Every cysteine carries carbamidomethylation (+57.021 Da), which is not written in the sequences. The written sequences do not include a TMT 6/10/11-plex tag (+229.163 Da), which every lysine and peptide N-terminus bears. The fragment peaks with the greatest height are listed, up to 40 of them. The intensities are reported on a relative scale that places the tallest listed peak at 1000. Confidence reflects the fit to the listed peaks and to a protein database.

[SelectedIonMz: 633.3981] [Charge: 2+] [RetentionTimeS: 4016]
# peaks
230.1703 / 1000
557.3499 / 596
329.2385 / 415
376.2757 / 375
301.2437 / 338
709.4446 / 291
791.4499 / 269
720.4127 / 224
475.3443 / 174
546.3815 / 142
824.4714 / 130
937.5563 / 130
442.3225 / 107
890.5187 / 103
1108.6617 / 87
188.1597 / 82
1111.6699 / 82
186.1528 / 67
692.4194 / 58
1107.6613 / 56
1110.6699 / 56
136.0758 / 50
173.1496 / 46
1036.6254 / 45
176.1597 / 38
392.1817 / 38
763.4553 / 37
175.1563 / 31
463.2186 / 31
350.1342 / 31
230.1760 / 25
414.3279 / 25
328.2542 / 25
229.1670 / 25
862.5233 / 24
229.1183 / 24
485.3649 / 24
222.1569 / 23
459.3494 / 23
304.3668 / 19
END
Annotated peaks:
y1: 376.28
y2: 475.34
y3: 546.38
y4: 709.44
y5: 824.47
y6: 937.56
b1: 329.24
b2: 442.32
b3: 557.35
b4: 720.41
b5: 791.45
b6: 890.52
y4-NH3: 692.42
a1: 301.24
a2: 414.33
a5: 763.46
a6: 862.52
ID internal: 229.12
DYA internal: 350.13
IDY internal: 392.18
IDYA internal: 463.22
immonium Y: 136.08
tag ion: 230.17
Potential peptides: {"VIDYAVK": "99%"}
Modified residues: only the fixed ones
Monoisotopic mass: 1264.7797 Da
Share of listed intensity explained: 86%
Cleavages seen: 6 of 6
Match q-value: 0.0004
Protein match: Electron transfer flavoprotein subunit beta (ETFB, P38117)
Position in protein: 13-19
Order not shown by the fragments: none

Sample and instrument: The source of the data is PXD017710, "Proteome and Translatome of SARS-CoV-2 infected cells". The biological material was derived from Homo sapiens. Recorded for this sample: run type: fraction series; material: cells; fraction: 5. The enzyme used for digestion was trypsin. Peptides were fragmented with HCD and the spectra were recorded on Q Exactive HF.